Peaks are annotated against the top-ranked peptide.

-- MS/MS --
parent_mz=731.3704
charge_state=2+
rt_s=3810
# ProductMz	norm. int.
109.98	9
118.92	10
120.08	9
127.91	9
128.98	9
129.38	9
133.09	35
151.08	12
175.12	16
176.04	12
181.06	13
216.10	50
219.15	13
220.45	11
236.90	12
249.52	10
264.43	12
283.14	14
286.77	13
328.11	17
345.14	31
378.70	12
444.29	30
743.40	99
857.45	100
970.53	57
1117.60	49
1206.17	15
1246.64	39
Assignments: y1 +R at 175.12, y4 +GVI at 444.29, y7 +PSD at 743.40, y8 +N at 857.45, y9 +I at 970.53, y10 +F at 1117.60, y11 +E at 1246.64, b2 +SQ at 216.10, b3 +E at 345.14, b3-NH3 at 328.11, imm(F) at 120.08
Suggested sequence: SQEFINPSDGVIR
Reliability: 99%
Elemental formula: C63H100N18O22
Theoretical neutral mass: 1460.7260 Da
Precursor error: +0.2 ppm
Bonds covered: 7 of 12
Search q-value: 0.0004
Order not fixed by the main ion series: S1-Q2, P7-D9, G10-I12

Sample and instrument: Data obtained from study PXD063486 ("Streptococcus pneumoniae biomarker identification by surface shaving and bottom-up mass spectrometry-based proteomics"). Sample species: Streptococcus pneumoniae. Experimental condition: strain: CCUG 17113; material: intact cells (surface-shaved peptides); medium: Columbia agar with 5% horse blood; time: 18 h (stationary phase); extract: trypsin surface shaving; method: Orbitrap Fusion Lumos, DDA. The digestion used trypsin.